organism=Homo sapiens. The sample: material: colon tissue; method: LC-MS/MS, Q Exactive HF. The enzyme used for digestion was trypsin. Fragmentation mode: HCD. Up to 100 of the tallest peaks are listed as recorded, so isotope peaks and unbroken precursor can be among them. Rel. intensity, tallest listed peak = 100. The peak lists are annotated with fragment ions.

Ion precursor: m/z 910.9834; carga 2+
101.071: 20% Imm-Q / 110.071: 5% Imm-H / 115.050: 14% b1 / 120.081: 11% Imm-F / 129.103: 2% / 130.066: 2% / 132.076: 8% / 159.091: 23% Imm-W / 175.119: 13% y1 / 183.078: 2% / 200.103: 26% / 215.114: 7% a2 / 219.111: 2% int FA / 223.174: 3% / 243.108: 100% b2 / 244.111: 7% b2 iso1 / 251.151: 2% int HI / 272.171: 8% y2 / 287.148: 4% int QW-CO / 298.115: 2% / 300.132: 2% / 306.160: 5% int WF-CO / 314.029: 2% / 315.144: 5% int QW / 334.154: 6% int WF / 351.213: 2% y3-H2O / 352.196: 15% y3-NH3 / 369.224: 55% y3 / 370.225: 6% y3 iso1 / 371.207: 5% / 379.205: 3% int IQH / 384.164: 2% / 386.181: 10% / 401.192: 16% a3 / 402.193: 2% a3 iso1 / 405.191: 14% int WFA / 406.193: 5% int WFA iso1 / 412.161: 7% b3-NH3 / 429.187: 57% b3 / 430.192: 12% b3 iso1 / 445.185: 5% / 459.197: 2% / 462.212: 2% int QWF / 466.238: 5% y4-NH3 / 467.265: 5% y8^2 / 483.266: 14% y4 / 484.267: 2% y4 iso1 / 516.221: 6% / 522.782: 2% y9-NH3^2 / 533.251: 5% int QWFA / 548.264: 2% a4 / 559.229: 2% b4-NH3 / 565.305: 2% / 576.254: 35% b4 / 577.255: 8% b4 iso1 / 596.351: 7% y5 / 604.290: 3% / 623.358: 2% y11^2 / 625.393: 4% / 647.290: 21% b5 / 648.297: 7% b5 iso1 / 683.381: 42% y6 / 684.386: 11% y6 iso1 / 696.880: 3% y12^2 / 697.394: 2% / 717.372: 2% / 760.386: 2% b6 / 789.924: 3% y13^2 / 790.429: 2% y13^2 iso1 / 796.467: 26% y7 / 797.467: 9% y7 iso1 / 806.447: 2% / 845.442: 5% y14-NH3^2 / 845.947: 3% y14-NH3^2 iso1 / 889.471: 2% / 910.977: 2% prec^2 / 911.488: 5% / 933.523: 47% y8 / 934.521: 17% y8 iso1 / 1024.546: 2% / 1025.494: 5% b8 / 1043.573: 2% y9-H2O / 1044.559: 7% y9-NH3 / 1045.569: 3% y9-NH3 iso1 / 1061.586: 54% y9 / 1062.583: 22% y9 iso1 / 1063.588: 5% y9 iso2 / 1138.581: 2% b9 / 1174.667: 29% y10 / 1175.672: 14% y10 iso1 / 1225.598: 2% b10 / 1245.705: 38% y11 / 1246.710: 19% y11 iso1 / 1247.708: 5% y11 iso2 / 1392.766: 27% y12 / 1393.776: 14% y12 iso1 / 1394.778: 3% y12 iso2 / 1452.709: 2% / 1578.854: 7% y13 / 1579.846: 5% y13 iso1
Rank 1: [Carbamyl]-AQWFAIQHISLNPPR (prob. 99%)
PTMs: carbamylation on the N-terminus; Formula: C84H125N25O21; Share of listed intensity explained: 90%; Bond coverage: 14 of 14; Protein: Eosinophil cationic protein (RNASE3, P12724); Organism: Homo sapiens; Neutral mass: 1819.952 Da; Order taken from the database: none